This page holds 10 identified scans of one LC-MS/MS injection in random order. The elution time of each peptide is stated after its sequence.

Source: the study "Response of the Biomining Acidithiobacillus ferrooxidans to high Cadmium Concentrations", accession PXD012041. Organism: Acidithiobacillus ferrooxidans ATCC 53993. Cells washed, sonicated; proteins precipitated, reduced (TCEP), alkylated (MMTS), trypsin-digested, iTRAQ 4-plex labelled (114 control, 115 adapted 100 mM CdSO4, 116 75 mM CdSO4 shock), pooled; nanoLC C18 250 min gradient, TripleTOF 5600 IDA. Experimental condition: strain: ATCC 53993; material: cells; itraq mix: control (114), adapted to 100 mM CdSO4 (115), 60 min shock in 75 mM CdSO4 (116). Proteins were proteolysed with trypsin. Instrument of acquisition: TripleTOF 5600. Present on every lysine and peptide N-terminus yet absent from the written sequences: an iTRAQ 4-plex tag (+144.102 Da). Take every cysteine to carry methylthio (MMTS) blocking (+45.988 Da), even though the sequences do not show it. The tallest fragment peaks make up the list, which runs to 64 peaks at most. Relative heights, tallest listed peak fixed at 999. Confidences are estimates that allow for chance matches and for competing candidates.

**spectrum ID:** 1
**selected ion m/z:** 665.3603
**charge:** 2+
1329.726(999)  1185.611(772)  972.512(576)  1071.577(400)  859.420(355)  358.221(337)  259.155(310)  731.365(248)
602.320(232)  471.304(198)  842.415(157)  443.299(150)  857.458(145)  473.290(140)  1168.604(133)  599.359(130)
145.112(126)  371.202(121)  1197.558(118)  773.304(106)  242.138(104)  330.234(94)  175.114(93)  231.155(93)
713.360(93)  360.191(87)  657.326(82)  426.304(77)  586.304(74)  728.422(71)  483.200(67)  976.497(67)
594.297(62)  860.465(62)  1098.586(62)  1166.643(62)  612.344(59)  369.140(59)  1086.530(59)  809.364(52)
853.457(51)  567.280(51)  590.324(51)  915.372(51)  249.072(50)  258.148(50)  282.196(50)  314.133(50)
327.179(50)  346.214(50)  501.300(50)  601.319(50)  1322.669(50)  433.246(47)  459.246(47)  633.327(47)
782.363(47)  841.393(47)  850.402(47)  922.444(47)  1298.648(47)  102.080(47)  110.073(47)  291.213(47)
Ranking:
#1 NVLQEEIQGR | secure, 99%
Ion assignments: 1329.726 [precursor]; 972.512 [y8]; 1071.577 [y9]; 859.420 [y7]; 358.221 [b2]; 259.155 [b1]; 731.365 [y6]; 602.320 [y5]; 471.304 [b3]; 842.415 [y7-NH3]; 857.458 [b6]; 473.290 [y4]; 599.359 [b4]; 231.155 [a1]; 713.360 [y6-H2O]; 1098.586 [b8]
Eluted at 63.6 min

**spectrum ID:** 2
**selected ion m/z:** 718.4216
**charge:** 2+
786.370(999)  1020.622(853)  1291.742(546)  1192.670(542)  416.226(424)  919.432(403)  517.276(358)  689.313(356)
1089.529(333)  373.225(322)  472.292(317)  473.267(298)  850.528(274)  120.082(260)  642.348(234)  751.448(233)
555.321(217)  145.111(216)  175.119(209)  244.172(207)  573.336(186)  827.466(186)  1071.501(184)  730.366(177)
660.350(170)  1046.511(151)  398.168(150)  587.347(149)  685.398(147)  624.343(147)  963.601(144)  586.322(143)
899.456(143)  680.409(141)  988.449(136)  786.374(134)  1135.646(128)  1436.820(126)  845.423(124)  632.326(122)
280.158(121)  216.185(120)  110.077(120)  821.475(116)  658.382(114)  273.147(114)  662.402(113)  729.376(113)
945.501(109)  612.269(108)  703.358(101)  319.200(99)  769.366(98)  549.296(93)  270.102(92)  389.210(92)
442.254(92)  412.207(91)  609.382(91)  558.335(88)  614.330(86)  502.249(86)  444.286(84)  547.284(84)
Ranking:
#1 VGDGLVAAHIIAR | secure, 99%
Ion assignments: 1020.622 [y10]; 1192.670 [y12]; 416.226 [b3]; 850.528 [y8]; 751.448 [y7]; 175.119 [y1]; 244.172 [b1]; 827.466 [b8]; 685.398 [b6]; 963.601 [y9]; 586.322 [b5]; 680.409 [y6]; 1135.646 [y11]; 216.185 [a1]; 609.382 [y5]; 558.335 [a5]
Eluted at 84.9 min

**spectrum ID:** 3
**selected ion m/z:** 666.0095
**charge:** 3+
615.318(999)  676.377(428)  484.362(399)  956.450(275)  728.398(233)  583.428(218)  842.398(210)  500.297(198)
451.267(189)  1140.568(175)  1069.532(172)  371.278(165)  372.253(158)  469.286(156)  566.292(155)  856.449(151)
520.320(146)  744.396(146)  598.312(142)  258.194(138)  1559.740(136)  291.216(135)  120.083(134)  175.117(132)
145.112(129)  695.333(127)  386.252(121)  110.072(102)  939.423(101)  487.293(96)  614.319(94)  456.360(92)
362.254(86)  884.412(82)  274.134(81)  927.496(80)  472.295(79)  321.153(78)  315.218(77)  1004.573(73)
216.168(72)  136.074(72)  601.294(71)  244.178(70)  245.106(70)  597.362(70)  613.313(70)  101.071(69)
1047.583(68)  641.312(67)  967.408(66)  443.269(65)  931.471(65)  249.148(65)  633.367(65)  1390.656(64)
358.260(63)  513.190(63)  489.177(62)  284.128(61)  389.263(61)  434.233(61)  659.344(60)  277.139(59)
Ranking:
#1 VAGQDLQALNFEDLYR | secure, 99%
Ion assignments: 615.318 [b5]; 956.450 [y7]; 728.398 [b6]; 842.398 [y6]; 500.297 [b4]; 451.267 [y3]; 1140.568 [y9]; 1069.532 [y8]; 566.292 [y4]; 856.449 [b7]; 120.083 [imm(F)]; 175.117 [y1]; 695.333 [y5]; 939.423 [y7-NH3]; 927.496 [b8]; 321.153 [y2-NH3]; 315.218 [b2]; 136.074 [imm(Y)]; 244.178 [b1]; 101.071 [imm(Q)]; 434.233 [y3-NH3]
Eluted at 128.9 min

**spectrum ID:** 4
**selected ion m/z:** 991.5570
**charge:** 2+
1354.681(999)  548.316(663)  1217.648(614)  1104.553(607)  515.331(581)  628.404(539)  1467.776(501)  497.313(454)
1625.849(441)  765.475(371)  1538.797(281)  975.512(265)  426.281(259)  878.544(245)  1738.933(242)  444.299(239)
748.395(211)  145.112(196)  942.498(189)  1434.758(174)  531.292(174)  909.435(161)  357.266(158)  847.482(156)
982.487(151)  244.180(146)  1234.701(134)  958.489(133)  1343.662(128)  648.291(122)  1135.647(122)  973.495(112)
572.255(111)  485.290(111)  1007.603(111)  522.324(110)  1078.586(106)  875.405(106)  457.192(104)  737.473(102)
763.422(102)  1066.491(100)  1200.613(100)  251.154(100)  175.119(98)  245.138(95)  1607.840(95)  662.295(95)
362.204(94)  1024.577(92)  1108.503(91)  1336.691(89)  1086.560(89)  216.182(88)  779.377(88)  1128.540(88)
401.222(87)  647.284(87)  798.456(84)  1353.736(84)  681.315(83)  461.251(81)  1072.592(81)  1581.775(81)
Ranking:
#1 VLSALHIEQVAEPYIR | secure, 99%
Ion assignments: 1354.681 [y11]; 548.316 [y4]; 1217.648 [y10]; 1104.553 [y9]; 515.331 [b4]; 628.404 [b5]; 1467.776 [y12]; 497.313 [b4-H2O]; 1625.849 [y14]; 765.475 [b6]; 1538.797 [y13]; 975.512 [y8]; 426.281 [b3-H2O]; 878.544 [b7]; 1738.933 [y15]; 444.299 [b3]; 748.395 [y6]; 531.292 [y4-NH3]; 357.266 [b2]; 847.482 [y7]; 244.180 [b1]; 1234.701 [b10]; 958.489 [y8-NH3]; 1135.647 [b9]; 1007.603 [b8]; 737.473 [a6]; 1200.613 [y10-NH3]; 175.119 [y1]; 1607.840 [y14-H2O]; 1336.691 [y11-H2O]; 1086.560 [y9-H2O]; 216.182 [a1]
Eluted at 127.7 min

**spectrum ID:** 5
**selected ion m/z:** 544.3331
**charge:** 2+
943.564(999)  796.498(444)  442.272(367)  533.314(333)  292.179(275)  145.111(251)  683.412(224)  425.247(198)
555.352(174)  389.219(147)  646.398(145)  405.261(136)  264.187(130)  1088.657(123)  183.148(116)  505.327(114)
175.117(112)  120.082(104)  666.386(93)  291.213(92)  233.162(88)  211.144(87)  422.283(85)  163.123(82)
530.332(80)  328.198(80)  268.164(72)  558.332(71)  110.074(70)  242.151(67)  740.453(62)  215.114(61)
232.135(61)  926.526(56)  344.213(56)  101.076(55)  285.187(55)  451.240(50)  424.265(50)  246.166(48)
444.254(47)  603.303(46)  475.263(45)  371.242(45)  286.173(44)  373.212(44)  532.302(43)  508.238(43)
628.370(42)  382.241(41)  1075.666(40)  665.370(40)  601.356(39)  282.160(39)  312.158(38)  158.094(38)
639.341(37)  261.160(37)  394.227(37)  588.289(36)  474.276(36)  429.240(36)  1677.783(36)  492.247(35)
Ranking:
#1 FLQIPIGR | secure, 99%
Ion assignments: 796.498 [y7]; 442.272 [y4]; 533.314 [b3]; 292.179 [b1]; 683.412 [y6]; 425.247 [y4-NH3]; 555.352 [y5]; 646.398 [b4]; 405.261 [b2]; 183.148 [internal IP-CO]; 505.327 [a3]; 175.117 [y1]; 120.082 [imm(F)]; 666.386 [y6-NH3]; 211.144 [internal IP]; 328.198 [y3-NH3]; 268.164 [internal PIG]; 215.114 [y2-NH3]; 232.135 [y2]; 424.265 [y4-H2O]; 158.094 [y1-NH3]
Eluted at 106.7 min

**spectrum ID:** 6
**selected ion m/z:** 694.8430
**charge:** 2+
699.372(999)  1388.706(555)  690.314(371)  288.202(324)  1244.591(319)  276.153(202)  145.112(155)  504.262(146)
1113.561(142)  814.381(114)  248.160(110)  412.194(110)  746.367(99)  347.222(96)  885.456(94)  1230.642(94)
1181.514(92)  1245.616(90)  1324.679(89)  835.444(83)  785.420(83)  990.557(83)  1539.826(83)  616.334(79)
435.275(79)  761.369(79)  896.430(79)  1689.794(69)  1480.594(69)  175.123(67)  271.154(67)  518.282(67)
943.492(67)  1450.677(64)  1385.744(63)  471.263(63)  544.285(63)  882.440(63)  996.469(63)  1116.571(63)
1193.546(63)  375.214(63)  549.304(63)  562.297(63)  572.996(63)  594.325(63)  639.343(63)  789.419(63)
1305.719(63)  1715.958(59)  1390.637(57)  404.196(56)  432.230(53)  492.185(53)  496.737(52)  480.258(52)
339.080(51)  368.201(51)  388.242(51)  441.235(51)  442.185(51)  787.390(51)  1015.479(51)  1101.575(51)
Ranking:
#1 MVEADPQADLR | secure, 99%
Ion assignments: 699.372 [y6]; 1388.706 [precursor]; 690.314 [b5]; 288.202 [y2]; 276.153 [b1]; 145.112 [cleaved tag]; 504.262 [b3]; 1113.561 [y10]; 248.160 [a1]; 347.222 [a2]; 885.456 [y8]; 996.469 [y9-H2O]; 375.214 [b2]; 787.390 [b6]
Eluted at 61.3 min

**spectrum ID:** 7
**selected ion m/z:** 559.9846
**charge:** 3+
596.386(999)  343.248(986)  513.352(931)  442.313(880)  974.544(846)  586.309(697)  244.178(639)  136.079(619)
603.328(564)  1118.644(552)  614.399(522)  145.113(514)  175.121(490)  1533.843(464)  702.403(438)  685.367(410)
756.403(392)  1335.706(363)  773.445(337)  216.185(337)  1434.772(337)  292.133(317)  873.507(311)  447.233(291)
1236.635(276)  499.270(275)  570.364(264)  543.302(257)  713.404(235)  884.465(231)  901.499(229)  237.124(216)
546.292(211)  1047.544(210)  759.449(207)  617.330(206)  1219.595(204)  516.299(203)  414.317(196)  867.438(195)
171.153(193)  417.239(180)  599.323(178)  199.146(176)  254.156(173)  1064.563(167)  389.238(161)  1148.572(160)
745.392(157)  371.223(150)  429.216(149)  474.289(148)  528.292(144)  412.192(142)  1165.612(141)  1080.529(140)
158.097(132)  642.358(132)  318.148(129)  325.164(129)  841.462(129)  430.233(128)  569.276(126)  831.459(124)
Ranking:
#1 VVVATYQAVSGAGRR | secure, 99%
Ion assignments: 596.386 [b5-H2O]; 343.248 [b2]; 513.352 [b4]; 442.313 [b3]; 586.309 [y6-NH3]; 244.178 [b1]; 603.328 [y6]; 614.399 [b5]; 175.121 [y1]; 702.403 [y7]; 685.367 [y7-NH3]; 756.403 [y8-NH3]; 1335.706 [y13]; 773.445 [y8]; 216.185 [a1]; 1434.772 [y14]; 1236.635 [y12]; 499.270 [y5-NH3]; 884.465 [y9-NH3]; 901.499 [y9]; 1047.544 [y10-NH3]; 759.449 [b6-H2O]; 1219.595 [y12-NH3]; 516.299 [y5]; 414.317 [a3]; 199.146 [internal VV]; 1064.563 [y10]; 1148.572 [y11-NH3]; 1165.612 [y11]
Eluted at 69.0 min

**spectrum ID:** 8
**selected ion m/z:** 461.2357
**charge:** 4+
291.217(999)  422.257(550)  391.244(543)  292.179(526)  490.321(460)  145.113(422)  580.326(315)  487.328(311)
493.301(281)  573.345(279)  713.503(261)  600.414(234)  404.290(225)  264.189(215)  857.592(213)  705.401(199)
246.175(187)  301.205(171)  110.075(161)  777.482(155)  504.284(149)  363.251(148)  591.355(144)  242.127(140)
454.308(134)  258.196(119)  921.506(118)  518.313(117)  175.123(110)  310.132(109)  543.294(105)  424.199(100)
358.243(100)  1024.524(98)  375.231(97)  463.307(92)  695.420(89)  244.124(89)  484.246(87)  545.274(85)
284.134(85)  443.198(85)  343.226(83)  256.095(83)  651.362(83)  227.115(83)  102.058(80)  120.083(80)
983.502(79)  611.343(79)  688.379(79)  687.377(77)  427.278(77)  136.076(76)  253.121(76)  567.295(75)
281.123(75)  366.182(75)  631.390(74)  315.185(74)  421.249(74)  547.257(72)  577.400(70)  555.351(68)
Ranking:
#1 FVVTNADGNEASAMK | secure, 99%
Ion assignments: 291.217 [y1]; 422.257 [y2]; 391.244 [b2]; 292.179 [b1]; 490.321 [b3]; 580.326 [y4]; 493.301 [y3]; 573.345 [b4-H2O]; 705.401 [b5]; 363.251 [a2]; 591.355 [b4]; 651.362 [y5]; 120.083 [imm(F)]; 688.379 [b5-NH3]
Eluted at 68.9 min

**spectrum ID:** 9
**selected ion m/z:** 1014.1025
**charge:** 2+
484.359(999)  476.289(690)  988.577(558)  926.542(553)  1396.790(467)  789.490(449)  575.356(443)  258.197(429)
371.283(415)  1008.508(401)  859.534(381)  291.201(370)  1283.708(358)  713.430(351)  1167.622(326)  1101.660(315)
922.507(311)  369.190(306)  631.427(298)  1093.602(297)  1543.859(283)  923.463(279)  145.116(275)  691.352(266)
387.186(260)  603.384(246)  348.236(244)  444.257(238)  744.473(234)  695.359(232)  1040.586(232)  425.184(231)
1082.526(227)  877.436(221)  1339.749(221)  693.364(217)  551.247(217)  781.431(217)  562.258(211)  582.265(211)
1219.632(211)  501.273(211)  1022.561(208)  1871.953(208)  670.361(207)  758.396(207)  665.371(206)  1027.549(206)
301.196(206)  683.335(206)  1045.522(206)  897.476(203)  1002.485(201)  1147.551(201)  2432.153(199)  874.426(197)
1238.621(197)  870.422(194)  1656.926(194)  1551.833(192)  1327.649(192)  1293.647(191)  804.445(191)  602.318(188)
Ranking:
#1 IILFIDEIHTLVGAGK | secure, 99%
Ion assignments: 484.359 [b3]; 476.289 [y4]; 988.577 [b7]; 926.542 [y8]; 1396.790 [y12]; 789.490 [y7]; 575.356 [y5]; 258.197 [b1]; 371.283 [b2]; 859.534 [b6]; 1283.708 [y11]; 1101.660 [b8]; 631.427 [b4]; 1543.859 [y13]; 348.236 [y2]; 1339.749 [b10]; 1656.926 [y14]
Eluted at 179.2 min

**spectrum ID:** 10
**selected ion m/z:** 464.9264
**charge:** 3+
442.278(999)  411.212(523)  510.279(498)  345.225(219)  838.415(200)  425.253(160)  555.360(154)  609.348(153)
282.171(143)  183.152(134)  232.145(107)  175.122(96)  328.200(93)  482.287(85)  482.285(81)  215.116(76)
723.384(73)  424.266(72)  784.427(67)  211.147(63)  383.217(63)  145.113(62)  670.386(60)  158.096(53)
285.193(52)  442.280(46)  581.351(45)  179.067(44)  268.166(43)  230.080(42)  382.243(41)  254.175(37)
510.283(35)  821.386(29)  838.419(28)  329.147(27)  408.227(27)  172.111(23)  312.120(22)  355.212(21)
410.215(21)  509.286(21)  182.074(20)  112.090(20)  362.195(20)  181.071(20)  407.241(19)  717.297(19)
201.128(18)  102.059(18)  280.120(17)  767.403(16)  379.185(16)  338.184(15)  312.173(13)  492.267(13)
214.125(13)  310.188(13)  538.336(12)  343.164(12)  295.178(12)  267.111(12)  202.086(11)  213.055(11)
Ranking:
#1 HEVVNDLPLGR | secure, 99%
Ion assignments: 442.278 [y4]; 411.212 [b2]; 510.279 [b3]; 345.225 [y3]; 425.253 [y4-NH3]; 555.360 [y5]; 609.348 [b4]; 282.171 [b1]; 232.145 [y2]; 328.200 [y3-NH3]; 482.285 [a3]; 215.116 [y2-NH3]; 723.384 [b5]; 424.266 [y4-H2O]; 784.427 [y7]; 383.217 [a2]; 670.386 [y6]; 581.351 [a4]; 268.166 [internal PLG]; 254.175 [a1]; 821.386 [b6-NH3]; 838.419 [b6]; 329.147 [internal VND]; 362.195 [b5++]; 767.403 [y7-NH3]; 492.267 [b3-H2O]; 538.336 [y5-NH3]; 343.164 [internal NDL]
Eluted at 63.6 min